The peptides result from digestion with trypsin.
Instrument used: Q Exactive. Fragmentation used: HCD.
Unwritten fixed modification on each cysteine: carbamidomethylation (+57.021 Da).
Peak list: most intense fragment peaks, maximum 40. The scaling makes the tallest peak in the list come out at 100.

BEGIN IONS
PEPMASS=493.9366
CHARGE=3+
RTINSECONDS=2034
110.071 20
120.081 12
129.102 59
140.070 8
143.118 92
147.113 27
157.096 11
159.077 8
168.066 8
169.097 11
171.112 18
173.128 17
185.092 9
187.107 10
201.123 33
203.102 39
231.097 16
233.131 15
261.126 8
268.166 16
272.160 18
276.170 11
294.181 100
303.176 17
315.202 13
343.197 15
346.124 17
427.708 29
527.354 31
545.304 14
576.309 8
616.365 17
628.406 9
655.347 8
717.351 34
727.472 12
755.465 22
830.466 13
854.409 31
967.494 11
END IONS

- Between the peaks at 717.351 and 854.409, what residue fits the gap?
  For a gap of 137.058, the match is histidine (H), with residue mass 137.059.

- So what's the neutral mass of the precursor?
  1478.788 Da, obtained as 3 × (m/z − 1.00728).

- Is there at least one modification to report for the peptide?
  No reportable modification.

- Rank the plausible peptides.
  GISALALHGDLEQR (almost certain)

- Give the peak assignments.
  143.118,a2
717.351,y6
854.409,y7
427.708,y7^2
110.071,imm. H
171.112,b2
272.160,ISA internal
303.176,y2
343.197,SALA internal
545.304,y4
967.494,y8
655.347,y12^2
576.309,y10^2

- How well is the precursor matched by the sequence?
  +2.6 ppm, based on a calculated m/z of 493.9353.